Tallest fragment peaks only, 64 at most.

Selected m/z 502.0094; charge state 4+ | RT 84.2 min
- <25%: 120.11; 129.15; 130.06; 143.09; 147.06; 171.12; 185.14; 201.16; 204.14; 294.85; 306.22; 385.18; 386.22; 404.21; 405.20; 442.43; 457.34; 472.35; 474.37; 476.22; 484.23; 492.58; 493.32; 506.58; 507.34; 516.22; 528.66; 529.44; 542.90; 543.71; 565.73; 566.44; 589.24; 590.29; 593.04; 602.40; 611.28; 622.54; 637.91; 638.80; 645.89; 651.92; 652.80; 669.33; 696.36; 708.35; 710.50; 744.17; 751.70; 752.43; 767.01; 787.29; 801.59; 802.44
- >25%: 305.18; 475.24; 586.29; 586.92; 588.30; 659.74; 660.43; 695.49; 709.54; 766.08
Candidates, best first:
- DIRPEC[+57.0215]REDFVLAVTGK (99%)
Elemental formula: C86H141N25O28S
Mass error: -0.7 ppm
Explained intensity: 55%
Backbone bonds with an ion: 10 of 16
Source protein: Nuclear factor 1 C-type (Nfic, P70255)
Order not shown by the fragments: D1-R3, P4-E5, C6-D9
Matched peaks:
m/z 147.06: y1+
m/z 204.14: y2+
m/z 305.18: y3+
m/z 404.21: y4+
m/z 475.24: y5+
m/z 588.30: y6+
m/z 385.18: b3+
m/z 611.28: b5+
m/z 586.29: b9++
m/z 659.74: b10++
m/z 709.54: b11++
m/z 766.08: b12++
m/z 801.59: b13++
m/z 201.16: a2+
m/z 120.11: imm F
m/z 405.20: y4+ M+1
m/z 476.22: y5+ M+1
m/z 589.24: y6+ M+1

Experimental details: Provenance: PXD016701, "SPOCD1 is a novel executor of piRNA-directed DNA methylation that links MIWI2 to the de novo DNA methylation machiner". The sample derives from Mus musculus. Experimental condition: material: foetal testis; time: embryonic day 16.5; genotype: Spocd1 HA-tagged (Spocd1HA/+); treatment: benzonase; extract: anti-HA immunoprecipitation. Protein digestion was performed with trypsin. How were the spectra acquired? On Orbitrap Fusion Lumos, using HCD. Fragments were measured at unit resolution, so match them within 0.5 m/z.